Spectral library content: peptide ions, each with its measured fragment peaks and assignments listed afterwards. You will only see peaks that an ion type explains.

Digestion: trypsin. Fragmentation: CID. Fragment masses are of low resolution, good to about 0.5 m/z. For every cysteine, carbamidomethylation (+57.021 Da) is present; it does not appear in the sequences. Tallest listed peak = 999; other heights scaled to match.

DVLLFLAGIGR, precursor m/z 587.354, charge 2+
232.03 310 y2+
328.04 152 b3+
345.06 183 y3+
402.06 999 y4+
403.00 228 y4+ 13C
413.09 98 a4+
441.08 298 b4+
441.98 118 b4+ 13C
473.14 330 y5+
474.08 85 y5+ 13C
578.52 532 precursor-H2O++
701.20 282 b6+
702.02 127 b6+ 13C
733.18 368 y7+
772.20 651 b7+
773.19 359 b7+ 13C
846.20 119 y8+
942.30 351 b9+
943.22 227 b9+ 13C
Posterior probability: 99%